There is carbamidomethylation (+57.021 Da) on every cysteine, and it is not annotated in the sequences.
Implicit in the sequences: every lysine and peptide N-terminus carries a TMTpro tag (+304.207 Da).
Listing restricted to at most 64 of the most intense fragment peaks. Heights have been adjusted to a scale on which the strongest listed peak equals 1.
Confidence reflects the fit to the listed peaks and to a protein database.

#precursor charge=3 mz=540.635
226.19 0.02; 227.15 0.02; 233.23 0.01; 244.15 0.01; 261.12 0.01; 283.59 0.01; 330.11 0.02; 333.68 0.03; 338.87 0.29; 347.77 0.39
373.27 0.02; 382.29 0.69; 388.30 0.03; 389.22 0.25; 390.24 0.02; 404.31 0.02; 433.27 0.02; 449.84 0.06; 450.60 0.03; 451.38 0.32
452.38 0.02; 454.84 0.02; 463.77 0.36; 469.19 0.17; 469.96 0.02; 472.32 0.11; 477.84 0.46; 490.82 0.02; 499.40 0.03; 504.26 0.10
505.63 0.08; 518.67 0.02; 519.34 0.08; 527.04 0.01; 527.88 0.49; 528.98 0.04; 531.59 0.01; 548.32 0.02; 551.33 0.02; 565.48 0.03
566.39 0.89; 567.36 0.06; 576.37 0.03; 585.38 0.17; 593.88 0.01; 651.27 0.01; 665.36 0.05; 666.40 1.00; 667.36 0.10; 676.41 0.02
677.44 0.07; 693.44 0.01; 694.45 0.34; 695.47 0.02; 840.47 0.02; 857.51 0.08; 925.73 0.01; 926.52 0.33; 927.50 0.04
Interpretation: VDFPYQDK, 99%
PTMs: only the fixed ones
Formula: C63[13C]14H116N12[15N]4O21
Monoisotopic mass: 1618.8852 Da
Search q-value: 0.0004
Protein match: Glutathione-specific gamma-glutamylcyclotransferase 2 (CHAC2, Q8WUX2)
Protein positions: 13-20
Organism: Homo sapiens
Explained peaks: 451.38 y1 | 226.19 y1²⁺ | 566.39 y2 | 694.45 y3 | 347.77 y3²⁺ | 857.51 y4 | 477.84 y5²⁺ | 404.31 b1 | 519.34 b2 | 666.40 b3 | 382.29 b4²⁺ | 926.52 b5 | 463.77 b5²⁺ | 527.88 b6²⁺ | 585.38 b7²⁺ | 676.41 y3-H2O | 677.44 y3-NH3 | 840.47 y4-NH3 | 454.84 b5-H2O²⁺ | 576.37 b7-H2O²⁺ | 469.19 y5-NH3²⁺ or y5-H2O²⁺ | 452.38 y1 iso1 | 567.36 y2 iso1 | 667.36 b3 iso1 | 695.47 y3 iso1 | 927.50 b5 iso1

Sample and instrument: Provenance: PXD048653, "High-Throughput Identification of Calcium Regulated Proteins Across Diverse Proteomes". Organism of origin: Homo sapiens. Cleavage enzyme: trypsin. Data were collected with CID fragmentation on Orbitrap Eclipse. Low-resolution MS/MS; allow 0.5 m/z on fragment masses.